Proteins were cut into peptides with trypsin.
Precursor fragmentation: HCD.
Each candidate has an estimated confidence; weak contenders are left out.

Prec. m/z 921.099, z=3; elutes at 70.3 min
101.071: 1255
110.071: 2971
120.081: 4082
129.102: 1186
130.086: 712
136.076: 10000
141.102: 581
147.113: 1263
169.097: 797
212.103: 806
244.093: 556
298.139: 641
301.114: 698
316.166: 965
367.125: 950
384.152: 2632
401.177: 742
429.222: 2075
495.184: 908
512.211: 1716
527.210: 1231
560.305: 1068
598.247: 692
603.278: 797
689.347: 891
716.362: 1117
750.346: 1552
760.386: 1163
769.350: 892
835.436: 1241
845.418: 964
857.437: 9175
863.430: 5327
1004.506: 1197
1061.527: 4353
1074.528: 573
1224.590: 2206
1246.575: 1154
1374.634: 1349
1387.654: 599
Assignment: FPAFTGELPNGDQYYGFPAENDALK - 0.99
PTMs: none
Chemical formula: C128H177N29O40
Monoisotopic mass: 2760.2708 Da
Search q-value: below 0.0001
Precursor neutral mass: 2760.275 Da
Fragment annotation: 147.113 -> y1, 560.305 -> y5, 689.347 -> y6, 760.386 -> y7, 857.437 -> y8, 429.222 -> y8^2, 1004.506 -> y9, 1061.527 -> y10, 1224.590 -> y11, 1387.654 -> y12, 316.166 -> b3, 750.346 -> b7, 863.430 -> b8, 1074.528 -> b10, 1246.575 -> b12, 1374.634 -> b13, 129.102 -> y1-H2O, 130.086 -> y1-NH3, 845.418 -> b8-H2O, 835.436 -> a8, 141.102 -> int. PA-CO, 169.097 -> int. PA, 212.103 -> int. PN, 244.093 -> int. DQ, 298.139 -> int. PAE, 301.114 -> int. GDQ, 384.152 -> int. PNGD, 512.211 -> int. QYYG, 527.210 -> int. PAEND, 598.247 -> int. PAENDA, 603.278 -> int. PAFTGE, 101.071 -> Imm-Q, 120.081 -> Imm-F, 136.076 -> Imm-Y